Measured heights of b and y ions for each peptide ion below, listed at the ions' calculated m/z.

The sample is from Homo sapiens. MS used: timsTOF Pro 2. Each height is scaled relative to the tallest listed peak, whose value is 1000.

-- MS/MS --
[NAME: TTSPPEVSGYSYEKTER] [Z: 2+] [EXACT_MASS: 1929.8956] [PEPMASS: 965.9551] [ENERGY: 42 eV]
"n","m/z","Relative","annotation"
"1","1544.723","147","y13"
"2","1526.701","160","b14"
"3","1398.606","387","b13"
"4","1318.627","507","y11"
"5","1219.559","133","y10"
"6","1132.527","400","y9"
"7","1106.500","213","b11"
"8","1075.505","1000","y8"
"9","912.442","333","y7"
"10","856.405","907","b9"
"11","825.410","147","y6"
"12","799.383","320","b8"
"13","712.351","293","b7"
"14","613.283","693","b6"
"15","533.304","507","y4"
"16","387.187","907","b4"

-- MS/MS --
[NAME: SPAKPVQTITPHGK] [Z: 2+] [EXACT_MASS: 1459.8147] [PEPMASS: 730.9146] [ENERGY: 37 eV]
"n","m/z","Relative","annotation"
"1","1276.737","141","y12"
"2","1120.636","329","b11"
"3","1077.605","694","y10"
"4","1023.583","318","b10"
"5","980.552","518","y9"
"6","922.536","424","b9"
"7","753.425","318","y7"
"8","708.404","435","b7"
"9","539.294","471","y5"
"10","481.277","259","b5"
"11","438.246","271","y4"
"12","384.224","494","b4"
"13","341.193","341","y3"
"14","256.129","1000","b3"

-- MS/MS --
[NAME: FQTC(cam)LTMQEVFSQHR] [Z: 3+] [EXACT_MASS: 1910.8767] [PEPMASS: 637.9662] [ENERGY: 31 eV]
"n","m/z","Relative","annotation"
"1","1375.679","349","y11"
"2","1262.595","94","y10"
"3","1161.547","94","y9"
"4","1030.506","481","y8"
"5","902.448","755","y7"
"6","882.385","330","b7"
"7","818.882","764","y13++"
"8","773.405","245","y6"
"9","751.344","651","b6"
"10","688.343","217","y11++"
"11","674.337","490","y5"
"12","650.297","217","b5"
"13","631.801","217","y10++"
"14","581.277","94","y9++"
"15","537.213","528","b4"
"16","527.268","453","y4"
"17","515.757","1000","y8++"
"18","451.728","104","y7++"
"19","440.236","349","y3"
"20","387.206","745","y6++"
"21","337.672","340","y5++"
"22","312.178","528","y2"
"23","276.134","264","b2"

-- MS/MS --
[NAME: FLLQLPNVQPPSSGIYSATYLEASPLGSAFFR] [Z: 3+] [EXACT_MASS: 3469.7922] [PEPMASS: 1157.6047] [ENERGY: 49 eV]
"n","m/z","Relative","annotation"
"1","1591.884","299","b15"
"2","1558.790","115","y14"
"3","1428.714","115","y27++"
"4","1421.779","276","b13"
"5","1294.679","241","y12"
"6","1273.632","138","y24++"
"7","1209.602","126","y23++"
"8","1181.595","322","y11"
"9","1053.609","115","b9"
"10","1052.552","621","y10"
"11","981.515","471","y9"
"12","925.551","149","b8"
"13","894.483","701","y8"
"14","815.417","310","y15++"
"15","684.346","828","y6"
"16","627.325","115","y5"
"17","615.386","529","b5"
"18","540.293","701","y4"
"19","502.302","609","b4"
"20","469.256","1000","y3"
"21","447.745","115","y8++"